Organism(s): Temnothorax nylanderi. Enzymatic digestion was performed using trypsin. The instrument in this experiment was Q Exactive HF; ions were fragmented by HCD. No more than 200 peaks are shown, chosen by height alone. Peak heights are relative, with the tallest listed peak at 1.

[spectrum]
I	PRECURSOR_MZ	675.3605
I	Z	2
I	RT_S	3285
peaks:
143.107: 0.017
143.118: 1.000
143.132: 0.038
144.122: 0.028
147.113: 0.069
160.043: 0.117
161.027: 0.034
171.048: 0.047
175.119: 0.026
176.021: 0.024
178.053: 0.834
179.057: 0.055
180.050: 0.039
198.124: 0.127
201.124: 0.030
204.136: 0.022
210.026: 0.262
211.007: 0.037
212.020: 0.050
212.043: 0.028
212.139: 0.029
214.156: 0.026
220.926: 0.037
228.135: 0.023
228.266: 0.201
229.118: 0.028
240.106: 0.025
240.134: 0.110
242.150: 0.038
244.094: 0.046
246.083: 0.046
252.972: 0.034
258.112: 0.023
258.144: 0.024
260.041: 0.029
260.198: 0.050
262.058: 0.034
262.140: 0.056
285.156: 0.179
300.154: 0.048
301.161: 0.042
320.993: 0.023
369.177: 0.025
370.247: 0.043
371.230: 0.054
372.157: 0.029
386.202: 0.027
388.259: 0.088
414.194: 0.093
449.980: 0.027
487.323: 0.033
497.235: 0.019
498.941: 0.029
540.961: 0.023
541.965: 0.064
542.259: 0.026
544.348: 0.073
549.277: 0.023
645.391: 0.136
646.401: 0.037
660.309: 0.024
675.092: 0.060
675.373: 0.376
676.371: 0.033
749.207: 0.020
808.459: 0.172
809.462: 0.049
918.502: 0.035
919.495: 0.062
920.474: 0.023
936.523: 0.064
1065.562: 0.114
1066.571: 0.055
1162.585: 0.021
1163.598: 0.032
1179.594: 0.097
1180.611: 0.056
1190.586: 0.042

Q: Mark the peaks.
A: {"147.113": "y1 +K", "260.198": "y2 +I", "388.259": "y3 +Q", "487.323": "y4 +V", "544.348": "y5 +G", "645.391": "y6 +T", "808.459": "y7 +Y", "936.523": "y8 +Q", "1065.562": "y9 +E", "1179.594": "y10 +N", "285.156": "b2 +[Carbamidomethyl]-LN", "414.194": "b3 +E", "542.259": "b4 +Q", "370.247": "y3-H2O", "371.230": "y3-NH3", "918.502": "y8-H2O", "919.495": "y8-NH3", "1162.585": "y10-NH3", "143.118": "a1", "386.202": "a3", "214.156": "internal QI-CO", "228.135": "internal VQ", "240.134": "internal TGV-H2O", "242.150": "internal QI", "244.094": "internal NE", "258.144": "internal TGV", "144.122": "a1 isotope", "646.401": "y6 isotope", "809.462": "y7 isotope", "1066.571": "y9 isotope"}

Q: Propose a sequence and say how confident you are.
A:
  [Carbamidomethyl]-LNEQYTGVQIK	0.90

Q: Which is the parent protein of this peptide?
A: Vitellogenin-3-like (LOC112462845, A0A6J1QRY1, Temnothorax curvispinosus), residues 45 to 55; the same sequence is also encoded elsewhere (other genes: 1).

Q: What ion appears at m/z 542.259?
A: The m/z 542.259 peak is b4, meaning the first 4 residues (LNEQ), charge 1+.

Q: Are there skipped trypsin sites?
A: None.